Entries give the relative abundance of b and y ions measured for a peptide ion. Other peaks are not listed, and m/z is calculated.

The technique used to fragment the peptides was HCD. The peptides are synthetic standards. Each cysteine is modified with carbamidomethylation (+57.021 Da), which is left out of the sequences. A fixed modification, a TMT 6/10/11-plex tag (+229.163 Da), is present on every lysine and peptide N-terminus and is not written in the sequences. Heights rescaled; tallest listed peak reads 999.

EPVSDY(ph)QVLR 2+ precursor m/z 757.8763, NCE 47
175.119	999	y1
288.203	250	y2
359.213	889	b1
387.271	110	y3
456.266	210	b2
515.330	50	y4
555.334	210	b3
642.366	80	b4
757.393	420	b5
758.360	260	y5
873.387	20	y6
960.419	50	y7
1000.423	50	b6
1128.481	20	b7
1156.540	80	y9

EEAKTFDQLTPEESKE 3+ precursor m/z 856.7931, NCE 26
359.213	50	b1
458.779	50	b4 2+
474.248	150	y6 2+
505.318	30	y2
509.303	30	b5 2+
524.772	50	y7 2+
582.837	70	b6 2+
592.350	120	y3
640.350	999	b7 2+
704.380	230	b8 2+
721.393	80	y4
760.922	420	b9 2+
811.445	869	b10 2+
924.493	30	b12 2+
947.488	599	y6
1041.062	50	y14 2+
1048.536	150	y7
1161.620	50	y8
1289.679	110	y9

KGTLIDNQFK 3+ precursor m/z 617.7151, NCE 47
294.218	100	b1 2+
322.728	220	b2 2+
373.252	999	b3 2+
376.276	829	y1
429.794	320	b4 2+
486.336	110	b5 2+
523.344	370	y2
543.850	310	b6 2+
587.428	120	b1
600.871	60	b7 2+
644.450	80	b2
651.403	70	y3
745.497	140	b3
765.446	100	y4
858.581	80	b4
880.473	70	y5
971.665	30	b5
993.557	20	y6
1086.692	40	b6
1200.735	30	b7

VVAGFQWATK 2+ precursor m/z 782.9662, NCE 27
329.239	999	b1
376.276	410	y1
428.307	799	b2
477.323	430	y2
499.344	589	b3
548.361	390	y3
556.366	220	b4
618.851	50	y9 2+
703.434	280	b5
734.440	430	y4
831.493	410	b6
862.498	240	y5
1009.567	140	y6
1017.572	200	b7
1066.588	410	y7
1088.609	200	b8
1137.625	470	y8
1189.657	140	b9
1236.694	589	y9

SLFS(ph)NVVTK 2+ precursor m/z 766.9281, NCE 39
317.202	919	b1
376.276	999	y1
430.286	929	b2
477.323	919	y2
576.392	699	y3
577.355	260	b3
675.460	210	y4
789.503	170	y5

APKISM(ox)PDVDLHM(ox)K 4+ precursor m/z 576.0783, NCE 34
301.207	191	b1
330.689	720	y3 2+
376.276	470	y1
387.231	823	y4 2+
434.805	132	b4 2+
444.744	59	y5 2+
478.321	162	b5 2+
494.278	235	y6 2+
523.311	602	y2
551.838	485	b6 2+
593.667	132	b12 3+
600.318	59	y8 2+
642.679	29	b13 3+
657.878	441	b8 2+
660.370	147	y3
667.702	29	y13 3+
707.412	59	b9 2+
764.926	999	b10 2+
773.454	15	y4
821.468	264	b11 2+
888.481	15	y5

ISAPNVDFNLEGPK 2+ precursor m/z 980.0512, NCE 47
343.254	769	b1
376.276	270	y1
430.286	999	b2
473.328	549	y2
501.323	360	b3
530.350	290	y3
598.376	20	b4
659.393	60	y4
712.419	120	b5
772.477	20	y5
811.488	20	b6
886.520	20	y6
926.514	60	b7

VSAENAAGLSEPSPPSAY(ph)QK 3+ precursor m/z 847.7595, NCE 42
329.239	310	b1
376.276	629	y1
409.704	40	y4 2+
416.271	260	b2
453.220	100	y5 2+
487.308	460	b3
501.747	539	y6 2+
504.334	310	y2
550.273	999	y7 2+
616.350	599	b4
730.393	849	b5
747.364	340	y3
801.430	500	b6
818.401	240	y4
872.468	380	b7
905.433	330	y5
906.443	140	y15 2+
929.489	699	b8
1002.486	390	y6
1042.573	150	b9
1099.539	180	y7
1129.605	90	b10
1258.648	60	b11
1283.623	50	y9